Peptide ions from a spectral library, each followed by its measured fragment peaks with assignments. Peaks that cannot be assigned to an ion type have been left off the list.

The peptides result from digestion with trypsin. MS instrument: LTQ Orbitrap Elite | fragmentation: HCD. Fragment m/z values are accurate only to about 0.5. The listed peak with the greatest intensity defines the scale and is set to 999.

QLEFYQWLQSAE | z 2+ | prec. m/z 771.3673
picco 995.53: 322 = b7; picco 809.37: 360 = b6; picco 791.45: 225 = b6-H2O; picco 762.48: 466 = precursor-H2O 2+; picco 681.39: 261 = b5;
picco 664.25: 243 = b5-NH3; picco 548.27: 288 = y5 isotope; picco 547.25: 710 = y5; picco 518.30: 280 = b4; picco 371.22: 435 = b3;
picco 353.21: 270 = b3-H2O; picco 242.16: 615 = b2; picco 219.13: 644 = y2; picco 214.11: 506 = a2; picco 159.02: 999 = Imm-W;
picco 148.06: 599 = y1; picco 136.05: 857 = Imm-Y
Est. probability: 0.99

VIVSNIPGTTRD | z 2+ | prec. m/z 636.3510
picco 1060.58: 167 = y10 isotope; picco 1059.59: 388 = y10; picco 1043.59: 20 = y10-NH3 isotope; picco 1042.54: 50 = y10-NH3; picco 961.50: 130 = y9 isotope;
picco 960.52: 383 = y9; picco 943.53: 22 = y9-NH3; picco 874.53: 46 = y8 isotope; picco 873.45: 132 = y8; picco 760.52: 29 = y7 isotope;
picco 759.46: 83 = y7; picco 647.30: 256 = y6 isotope; picco 646.32: 999 = y6; picco 629.33: 41 = y6-NH3; picco 626.47: 111 = b6;
picco 550.42: 17 = y5 isotope; picco 549.32: 35 = y5; picco 531.37: 45 = y5-H2O; picco 514.19: 32 = b5 isotope; picco 513.30: 127 = b5;
picco 497.22: 23 = b5-NH3 isotope; picco 496.23: 75 = b5-NH3; picco 495.25: 38 = b5-H2O; picco 492.32: 24 = y4; picco 399.32: 44 = b4;
picco 391.22: 27 = y3; picco 312.23: 56 = b3; picco 213.20: 430 = b2; picco 185.12: 396 = a2
Est. probability: 0.99

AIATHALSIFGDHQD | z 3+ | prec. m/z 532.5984
picco 1102.59: 171 = y10; picco 1031.54: 133 = y9; picco 919.44: 155 = y8 isotope; picco 918.52: 261 = y8; picco 878.50: 97 = b9;
picco 861.45: 128 = b9-H2O isotope; picco 860.54: 200 = b9-H2O; picco 831.43: 105 = y7; picco 766.49: 185 = b8 isotope; picco 765.52: 401 = b8;
picco 748.42: 245 = b8-H2O isotope; picco 747.45: 600 = b8-H2O; picco 719.36: 335 = y6 isotope; picco 718.32: 894 = y6; picco 706.50: 631 = y13 2+;
picco 701.32: 154 = y6-NH3; picco 700.29: 88 = y6-H2O; picco 679.45: 99 = b7 isotope; picco 678.46: 197 = b7; picco 671.15: 139 = y12 2+;
picco 620.56: 305 = y11 2+; picco 572.25: 262 = y5 isotope; picco 571.25: 660 = y5; picco 565.40: 255 = b6; picco 554.22: 160 = y5-NH3;
picco 553.29: 133 = y5-H2O; picco 514.22: 152 = y4; picco 494.33: 273 = b5; picco 416.42: 84 = y7 2+; picco 399.12: 337 = y3;
picco 381.24: 215 = y3-H2O; picco 359.79: 326 = y6 2+; picco 262.08: 135 = y2; picco 244.14: 150 = y2-H2O; picco 185.14: 266 = b2;
picco 157.08: 999 = a2
Est. probability: 0.99